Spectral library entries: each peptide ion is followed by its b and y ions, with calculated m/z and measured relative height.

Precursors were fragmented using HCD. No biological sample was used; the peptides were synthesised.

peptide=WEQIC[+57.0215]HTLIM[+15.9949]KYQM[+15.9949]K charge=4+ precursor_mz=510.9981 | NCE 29
147.113|927 (y1);
293.139|161 (y4++);
294.148|208 (y2);
316.129|566 (b2);
357.186|202 (y5++);
422.207|310 (y3);
430.704|245 (y6++);
486.241|888 (b11+++);
487.246|599 (y7++);
495.573|189 (y11+++);
533.268|188 (y12+++);
543.788|250 (y8++);
575.954|286 (y13+++);
585.270|999 (y4);
594.312|795 (y9++);
618.969|751 (y14+++);
662.841|811 (y10++);
713.365|792 (y5);
742.857|697 (y11++);
799.399|782 (y12++);
860.400|305 (y6)

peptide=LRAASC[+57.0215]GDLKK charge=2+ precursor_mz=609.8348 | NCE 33
147.113|145 (y1);
275.208|154 (y2);
388.292|127 (y3);
416.193|29 (b8++);
499.299|39 (b5);
716.351|47 (b7);
831.378|999 (b8);
944.462|420 (b9);
949.477|49 (y9);
1072.557|158 (b10)

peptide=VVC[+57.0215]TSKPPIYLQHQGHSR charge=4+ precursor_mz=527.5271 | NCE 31
175.119|55 (y1);
199.144|158 (b2);
262.151|30 (y2);
359.175|31 (b3);
361.178|96 (y6++);
399.210|16 (y3);
425.207|16 (y7++);
456.231|134 (y4);
460.222|14 (b4);
478.253|192 (y12+++);
481.749|66 (y8++);
520.951|12 (y13+++);
563.281|136 (y9++);
583.645|65 (y15+++);
584.290|170 (y5);
619.823|50 (y10++);
636.988|523 (y16+++);
668.349|190 (y11++);
670.011|104 (y17+++);
716.876|999 (y12++);
721.349|204 (y6);
780.923|41 (y13++);
824.439|70 (y14++);
849.407|117 (y7);
874.963|42 (y15++);
962.492|46 (y8);
1125.555|37 (y9);
1335.692|15 (y11)

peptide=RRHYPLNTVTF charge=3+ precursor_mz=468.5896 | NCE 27
166.086|999 (y1);
267.134|661 (y2);
469.259|349 (b7++);
519.783|938 (b8++);
569.317|962 (b9++);
619.841|692 (b10++)

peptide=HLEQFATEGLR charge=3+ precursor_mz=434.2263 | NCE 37
175.119|575 (y1);
251.150|999 (b2);
288.203|100 (y2);
345.224|794 (y3);
380.193|286 (b3);
397.214|372 (y7++);
474.267|355 (y4);
508.251|751 (b4);
575.315|895 (y5);
646.352|233 (y6);
655.320|213 (b5)

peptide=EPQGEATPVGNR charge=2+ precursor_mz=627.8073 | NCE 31
175.119|85 (y1);
227.103|59 (b2);
346.183|206 (y3);
445.252|103 (y4);
542.305|999 (y5);
563.286|142 (y11++);
643.352|355 (y6);
714.389|679 (y7);
843.432|145 (y8);
900.453|411 (y9);
1028.512|101 (y10)

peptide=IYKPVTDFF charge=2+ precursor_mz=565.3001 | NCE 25
166.086|999 (y1);
277.155|323 (b2);
313.155|457 (y2);
351.713|7 (b6++);
405.250|86 (b3);
409.226|212 (b7++);
428.182|25 (y3);
482.761|240 (b8++);
502.302|10 (b4);
508.758|15 (y8++);
529.229|65 (y4);
601.371|125 (b5);
628.298|10 (y5);
702.419|117 (b6);
725.350|403 (y6);
817.445|788 (b7);
853.445|900 (y7);
964.514|663 (b8);
1016.509|484 (y8)

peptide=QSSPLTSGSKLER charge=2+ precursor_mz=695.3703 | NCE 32
175.119|168 (y1);
216.098|353 (b2);
303.130|221 (b3);
544.309|778 (y10++);
587.825|422 (y11++);
689.394|255 (y6);
776.426|587 (y7);
877.474|800 (y8);
990.558|218 (y9);
1087.611|999 (y10);
1174.643|236 (y11)

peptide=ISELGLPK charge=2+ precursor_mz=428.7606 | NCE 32
147.113|53 (y1);
201.123|112 (b2);
244.166|999 (y2);
330.166|48 (b3);
357.250|46 (y3);
414.271|125 (y4);
500.271|66 (b5);
527.355|161 (y5);
656.398|191 (y6);
743.430|661 (y7)

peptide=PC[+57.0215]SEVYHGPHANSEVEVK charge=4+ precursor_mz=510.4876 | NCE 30
147.113|661 (y1);
237.650|34 (y4++);
246.181|999 (y2);
258.091|362 (b2);
345.123|76 (b3);
345.687|44 (y6++);
375.224|129 (y3);
388.835|494 (b10+++);
412.514|206 (b11+++);
435.218|317 (y12+++);
437.182|147 (b7++);
438.227|42 (y8++);
450.528|416 (b12+++);
465.692|165 (b8++);
474.165|335 (b4);
474.292|368 (y4);
479.539|166 (b13+++);
489.572|78 (y13+++);
514.219|128 (b9++);
522.553|476 (b14+++);
555.283|81 (y10++);
555.576|77 (b15+++);
573.234|349 (b5);
582.748|493 (b10++);
583.794|540 (y11++);
594.620|323 (y16+++);
598.590|187 (b16+++);
603.335|139 (y5);
618.267|132 (b11++);
647.964|542 (y17+++);
652.323|752 (y12++);
675.288|151 (b12++);
690.367|391 (y6);
733.855|247 (y13++);
736.297|171 (b6);
783.326|606 (b14++);
804.410|305 (y7);
832.860|228 (b15++);
847.910|86 (y15++);
875.447|191 (y8);
891.426|51 (y16++);
897.381|167 (b16++)

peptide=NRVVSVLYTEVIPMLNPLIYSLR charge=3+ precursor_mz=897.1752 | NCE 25
175.119|86 (y1);
375.235|22 (y3);
384.740|21 (b7++);
431.263|19 (y7++);
466.272|61 (b8++);
469.288|25 (b4);
516.795|74 (b9++);
538.298|47 (y4);
581.317|165 (b10++);
630.851|133 (b11++);
651.382|27 (y5);
655.389|46 (b6);
658.873|348 (y11++);
687.393|53 (b12++);
715.415|92 (y12++);
768.473|127 (b7);
861.519|169 (y7);
931.536|85 (b8);
975.562|155 (y8);
1032.584|25 (b9);
1088.646|64 (y9);
1161.626|179 (b10);
1219.687|55 (y10);
1260.695|204 (b11);
1316.740|999 (y11);
1373.779|217 (b12);
1429.824|61 (y12);
1528.892|22 (y13)

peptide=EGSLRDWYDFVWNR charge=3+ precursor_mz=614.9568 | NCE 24
175.119|24 (y1);
187.071|9 (b2);
238.124|29 (y3++);
287.658|68 (y4++);
289.162|94 (y2);
361.193|62 (y5++);
418.706|21 (y6++);
422.701|15 (b7++);
475.241|999 (y3);
500.238|21 (y7++);
504.233|25 (b8++);
543.289|4 (b5);
561.746|106 (b9++);
574.310|488 (y4);
593.277|5 (y8++);
635.280|69 (b10++);
658.315|22 (b6);
684.815|10 (b11++);
721.378|316 (y5);
728.841|35 (y10++);
785.383|30 (y11++);
828.900|68 (y12++);
836.405|443 (y6);
844.395|81 (b7);
857.410|45 (y13++);
999.468|55 (y7);
1007.458|43 (b8);
1122.485|109 (b9);
1269.553|61 (b10);
1368.622|12 (b11)

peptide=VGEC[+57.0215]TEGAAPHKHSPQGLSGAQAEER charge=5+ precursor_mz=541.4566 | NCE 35
157.097|172 (b2);
175.119|220 (y1);
252.624|56 (y4++);
286.140|127 (b3);
304.162|418 (y2);
316.654|18 (y5++);
433.204|487 (y3);
446.170|49 (b4);
504.241|999 (y4);
509.252|30 (y10++);
581.934|21 (b17+++);
632.300|222 (y5);
648.639|22 (b19+++);
667.646|88 (b20+++);
676.672|23 (y20+++);
691.325|47 (b21+++);
760.358|35 (y7);
847.390|36 (y8);
1000.966|33 (b20++)

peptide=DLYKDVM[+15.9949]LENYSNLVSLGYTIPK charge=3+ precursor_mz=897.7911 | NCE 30
147.113|175 (y1);
229.118|81 (b2);
244.166|999 (y2);
357.250|167 (y3);
619.292|70 (b10++);
678.382|303 (y6);
700.824|165 (b11++);
734.372|259 (b6);
791.466|54 (y7);
857.903|221 (b14++);
878.498|582 (y8);
881.407|198 (b7);
977.567|506 (y9);
994.491|94 (b8);
1123.534|224 (b9)